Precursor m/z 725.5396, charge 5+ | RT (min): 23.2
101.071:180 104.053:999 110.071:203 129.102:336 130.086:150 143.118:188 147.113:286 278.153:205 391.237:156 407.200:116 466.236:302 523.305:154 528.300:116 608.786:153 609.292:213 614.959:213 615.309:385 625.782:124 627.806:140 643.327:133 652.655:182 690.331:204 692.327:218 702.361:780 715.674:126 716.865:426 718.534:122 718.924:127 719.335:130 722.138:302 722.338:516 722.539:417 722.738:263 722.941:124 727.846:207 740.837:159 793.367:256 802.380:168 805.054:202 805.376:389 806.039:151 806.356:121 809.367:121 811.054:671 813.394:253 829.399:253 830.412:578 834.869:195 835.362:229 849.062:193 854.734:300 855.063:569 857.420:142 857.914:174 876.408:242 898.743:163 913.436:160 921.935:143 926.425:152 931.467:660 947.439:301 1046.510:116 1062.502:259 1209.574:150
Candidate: GLSHKHQSQNHEAMKEIGMTEGMMTQSSHLMK (99%)
Chemical formula: C148H243N47O49S5 | Calculated mass: 3622.6571 Da | Mass error: +1.2 ppm | Explained intensity: 71% | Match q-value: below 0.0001 | Protein's organism: Akkermansia muciniphila | Precursor neutral mass: 3622.662 Da
Peak labels: 147.113: y1 | 278.153: y2 | 391.237: y3 | 528.300: y4 | 702.361: y6 | 830.412: y7 | 931.467: y8 | 466.236: y8++ | 1062.502: y9 | 625.782: y11++ | 740.837: y13++ | 806.356: y14++ | 834.869: y15++ | 523.305: b5 | 627.806: b11++ | 692.327: b12++ | 727.846: b13++ | 793.367: b14++ | 857.420: b15++ | 921.935: b16++ | 614.959: b16+++ | 652.655: b17+++ | 811.054: b22+++ | 854.734: b23+++ | 129.102: y1-H2O | 130.086: y1-NH3 | 813.394: y7-NH3 | 407.200: y7-NH3++ | 643.327: b6-NH3 | 719.335: b13-NH3++ | 913.436: b16-NH3++ | 143.118: a2 | 722.138: prec-NH3^5 | 101.071: immonium Q | 104.053: immonium M | 110.071: immonium H | 722.338: prec-NH3^5 M+1 | 722.539: prec-NH3^5 M+2 | 722.738: prec-NH3^5 M+3 | 855.063: b23+++ M+1 | 857.914: b15++ M+1
Another precursor seems to contribute: QIYVAGEDSELAR, charge 2, m/z 725.86; its peaks: 876.408: b8 | 947.439: y9 | 1046.510: y10 | 1209.574: y11

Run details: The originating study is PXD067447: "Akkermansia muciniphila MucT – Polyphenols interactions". Derived from Akkermansia muciniphila ATCC BAA-835. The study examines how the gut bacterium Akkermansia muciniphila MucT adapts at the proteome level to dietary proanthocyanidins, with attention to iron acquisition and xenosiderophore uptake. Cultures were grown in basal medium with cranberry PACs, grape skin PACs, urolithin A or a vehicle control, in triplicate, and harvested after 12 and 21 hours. Conditions of this sample: strain: MucT (ATCC BAA-835); material: cells; medium: basal medium; treatment: vehicle control; time: 12 h. Proteins were digested with trypsin. Spectra were recorded on Orbitrap Exploris 480 using HCD fragmentation.